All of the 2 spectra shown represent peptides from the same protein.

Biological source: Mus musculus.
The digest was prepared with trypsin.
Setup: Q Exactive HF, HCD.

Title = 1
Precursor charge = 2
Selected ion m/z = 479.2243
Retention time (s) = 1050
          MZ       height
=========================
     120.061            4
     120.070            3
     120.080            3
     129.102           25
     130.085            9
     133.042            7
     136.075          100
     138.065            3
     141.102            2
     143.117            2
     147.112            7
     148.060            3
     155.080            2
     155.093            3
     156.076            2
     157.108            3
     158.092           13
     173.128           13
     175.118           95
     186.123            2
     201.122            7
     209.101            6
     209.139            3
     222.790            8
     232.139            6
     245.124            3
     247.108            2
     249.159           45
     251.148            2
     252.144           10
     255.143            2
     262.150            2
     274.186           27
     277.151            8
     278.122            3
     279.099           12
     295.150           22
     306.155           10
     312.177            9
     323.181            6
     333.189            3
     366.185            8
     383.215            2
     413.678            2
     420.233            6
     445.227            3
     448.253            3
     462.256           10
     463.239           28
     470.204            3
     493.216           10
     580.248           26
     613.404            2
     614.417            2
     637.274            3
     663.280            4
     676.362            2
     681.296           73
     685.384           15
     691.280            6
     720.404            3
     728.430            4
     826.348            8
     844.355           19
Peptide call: LYTSC[Carbamidomethyl]ASR [99%]
Ions assigned: y1 = 175.118, y2 = 262.150, y3 = 333.189, y4 = 493.216, y5 = 580.248, y6 = 681.296, y7 = 844.355, b2 = 277.151, y1-H2O = 157.108, y1-NH3 = 158.092, y2-NH3 = 245.124, y6-H2O = 663.280, y7-H2O = 826.348, y7-H2O++ = 413.678, a2 = 249.159, immonium C(cam) = 133.042, immonium Y = 136.075

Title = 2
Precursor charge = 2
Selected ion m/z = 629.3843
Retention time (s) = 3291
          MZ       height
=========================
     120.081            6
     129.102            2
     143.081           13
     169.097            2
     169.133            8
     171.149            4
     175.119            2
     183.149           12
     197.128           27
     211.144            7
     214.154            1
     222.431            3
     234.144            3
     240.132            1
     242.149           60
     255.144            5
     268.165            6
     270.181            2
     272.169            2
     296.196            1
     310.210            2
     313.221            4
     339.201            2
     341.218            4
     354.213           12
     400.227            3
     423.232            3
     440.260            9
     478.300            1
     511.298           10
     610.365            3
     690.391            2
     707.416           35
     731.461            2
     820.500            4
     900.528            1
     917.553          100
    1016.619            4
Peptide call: AAVVPLPVAPAPR [99%]
Ions assigned: y1 = 175.119, y2 = 272.169, y4 = 440.260, y5 = 511.298, y6 = 610.365, y7 = 707.416, y7++ = 354.213, y8 = 820.500, y9 = 917.553, y10 = 1016.619, b2 = 143.081, b3 = 242.149, b4 = 341.218, y2-NH3 = 255.144, y4-NH3 = 423.232, y7-NH3 = 690.391, y9-NH3 = 900.528, a3 = 214.154, a4 = 313.221, AP internal = 169.097, VP-CO internal = 169.133, PL-CO internal = 183.149, VP internal = 197.128, PL internal = 211.144, APA internal = 240.132, PVA internal = 268.165, AVV internal = 270.181, VVP internal = 296.196, VPL internal = 310.210, VAPA internal = 339.201, PLPVA internal = 478.300

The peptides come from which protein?
Meiosis 1 arrest protein (M1ap, Q9Z0E1).

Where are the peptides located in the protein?
LYTSCASR (463-470), AAVVPLPVAPAPR (485-497).

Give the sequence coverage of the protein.
A total of 21 of 529 residues (4%).